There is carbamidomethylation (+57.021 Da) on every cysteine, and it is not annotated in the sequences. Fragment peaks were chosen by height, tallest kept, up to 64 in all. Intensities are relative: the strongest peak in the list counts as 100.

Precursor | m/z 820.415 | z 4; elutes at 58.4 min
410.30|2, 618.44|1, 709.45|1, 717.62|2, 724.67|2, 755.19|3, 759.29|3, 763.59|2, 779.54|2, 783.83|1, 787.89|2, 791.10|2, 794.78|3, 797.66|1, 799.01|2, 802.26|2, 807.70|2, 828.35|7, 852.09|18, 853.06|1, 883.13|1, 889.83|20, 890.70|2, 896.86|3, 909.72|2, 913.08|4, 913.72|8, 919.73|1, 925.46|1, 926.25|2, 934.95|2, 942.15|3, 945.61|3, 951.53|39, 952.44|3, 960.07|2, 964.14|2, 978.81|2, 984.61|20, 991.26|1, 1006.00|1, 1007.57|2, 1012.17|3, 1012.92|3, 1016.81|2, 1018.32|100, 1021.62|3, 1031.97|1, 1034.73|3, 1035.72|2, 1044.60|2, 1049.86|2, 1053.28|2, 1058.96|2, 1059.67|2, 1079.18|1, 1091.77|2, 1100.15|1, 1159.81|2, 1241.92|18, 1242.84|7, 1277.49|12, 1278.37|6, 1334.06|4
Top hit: NITVNAIAPGFISTDMTDKLAKDVQDEMLK
Posterior probability: 0.90
PTMs: none
Elemental formula: C142H236N36O48S2
Calculated monoisotopic mass: 3277.6574 Da
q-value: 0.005
Protein match: 3-oxoacyl-[acyl-carrier-protein] reductase FabG (fabG, P51831)
Protein positions: 176-205
Species: Bacillus subtilis
Neutral mass: 3277.631 Da
Fragment ions:
852.09,y23+++
889.83,y24+++
951.53,b10
952.44,b10 isotope
984.61,y27+++
1018.32,y28+++
1034.73,y18++
1241.92,y22++
1277.49,y23++

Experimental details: Sample: Bacillus subtilis subsp. subtilis str. 168. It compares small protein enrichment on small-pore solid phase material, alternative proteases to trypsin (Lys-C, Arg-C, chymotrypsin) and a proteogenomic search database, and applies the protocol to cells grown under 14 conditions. Recorded for this sample: strain: 168 trp+; material: cells (intracellular proteins); extract: Arg-C digest; method: LTQ Orbitrap Elite, CID. Digestion of the proteins employed trypsin. The method of fragmentation was CID. Fragment tolerance: 0.5 m/z.